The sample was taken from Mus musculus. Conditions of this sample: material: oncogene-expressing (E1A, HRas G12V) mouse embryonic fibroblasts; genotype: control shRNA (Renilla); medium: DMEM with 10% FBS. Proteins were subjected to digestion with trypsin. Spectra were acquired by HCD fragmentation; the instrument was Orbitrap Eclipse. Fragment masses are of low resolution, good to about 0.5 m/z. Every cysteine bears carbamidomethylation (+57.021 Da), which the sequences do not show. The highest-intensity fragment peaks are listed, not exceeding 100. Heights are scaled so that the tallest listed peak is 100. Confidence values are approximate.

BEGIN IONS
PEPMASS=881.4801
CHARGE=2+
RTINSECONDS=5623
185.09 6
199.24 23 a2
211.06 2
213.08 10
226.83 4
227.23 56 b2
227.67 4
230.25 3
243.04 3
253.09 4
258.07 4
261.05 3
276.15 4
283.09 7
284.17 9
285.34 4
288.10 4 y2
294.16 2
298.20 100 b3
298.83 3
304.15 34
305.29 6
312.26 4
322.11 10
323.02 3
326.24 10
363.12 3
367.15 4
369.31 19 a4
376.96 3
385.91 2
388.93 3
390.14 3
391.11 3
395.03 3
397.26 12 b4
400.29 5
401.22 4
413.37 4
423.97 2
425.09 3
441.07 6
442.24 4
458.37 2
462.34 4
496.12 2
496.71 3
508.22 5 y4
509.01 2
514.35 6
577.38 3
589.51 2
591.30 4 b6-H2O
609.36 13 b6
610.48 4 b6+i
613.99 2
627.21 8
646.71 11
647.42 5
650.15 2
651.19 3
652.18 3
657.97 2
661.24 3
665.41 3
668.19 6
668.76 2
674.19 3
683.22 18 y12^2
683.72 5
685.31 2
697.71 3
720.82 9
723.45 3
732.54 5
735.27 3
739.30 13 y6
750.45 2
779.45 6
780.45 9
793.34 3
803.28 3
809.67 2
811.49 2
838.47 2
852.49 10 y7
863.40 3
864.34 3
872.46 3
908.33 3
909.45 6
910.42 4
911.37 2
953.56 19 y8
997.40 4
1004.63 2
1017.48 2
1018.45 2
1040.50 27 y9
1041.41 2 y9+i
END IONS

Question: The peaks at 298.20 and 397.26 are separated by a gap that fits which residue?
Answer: Peak-to-peak difference 99.06; matches valine (V), residue mass 99.07.

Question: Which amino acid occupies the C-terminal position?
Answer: The residue is arginine (R).

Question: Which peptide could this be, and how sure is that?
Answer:
- LLAVPDLSTLACGYLR 0.99

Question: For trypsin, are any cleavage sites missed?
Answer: None present.

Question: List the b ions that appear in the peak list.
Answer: b2, b3, b4 and b6.

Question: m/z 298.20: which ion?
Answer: m/z 298.20 represents b3, namely the first 3 residues (LLA), charge 1+.